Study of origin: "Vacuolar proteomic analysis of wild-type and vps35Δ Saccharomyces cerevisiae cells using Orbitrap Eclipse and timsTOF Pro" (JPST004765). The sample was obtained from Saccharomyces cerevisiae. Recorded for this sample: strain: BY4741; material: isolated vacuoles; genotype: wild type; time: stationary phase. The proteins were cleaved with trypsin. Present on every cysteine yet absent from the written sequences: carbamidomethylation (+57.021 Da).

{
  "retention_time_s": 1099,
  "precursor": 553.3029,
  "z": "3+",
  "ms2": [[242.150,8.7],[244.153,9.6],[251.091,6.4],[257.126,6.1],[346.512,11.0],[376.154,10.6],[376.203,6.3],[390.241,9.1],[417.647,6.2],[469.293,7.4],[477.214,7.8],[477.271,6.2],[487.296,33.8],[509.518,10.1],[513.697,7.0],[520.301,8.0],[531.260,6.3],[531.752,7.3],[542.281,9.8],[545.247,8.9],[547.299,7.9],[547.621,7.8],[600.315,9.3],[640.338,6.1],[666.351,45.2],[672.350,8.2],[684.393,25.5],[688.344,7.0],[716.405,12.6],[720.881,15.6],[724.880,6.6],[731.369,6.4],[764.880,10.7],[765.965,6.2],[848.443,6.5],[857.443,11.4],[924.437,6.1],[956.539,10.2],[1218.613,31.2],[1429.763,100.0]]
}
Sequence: NLVLDM[Oxidation]IQLDPSKR (probable, 90%)
Mods: oxidation on M6
Molecular formula: C71H124N20O23S
Calculated mass: 1656.8869 Da
Error: -0.0 ppm
Share of listed intensity explained: 33%
Bonds covered: 5 of 13
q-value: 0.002
Order taken from the database: N1-V3, D5-M6, I7-D10, S12-R14
Fragment assignments:
244.153 y4++
376.154 int LDM[Oxidation]
390.241 y3
469.293 y4-H2O
487.296 y4
547.299 precursor-H2O+++
547.621 precursor-NH3+++
666.351 y11++
956.539 y8
1218.613 y10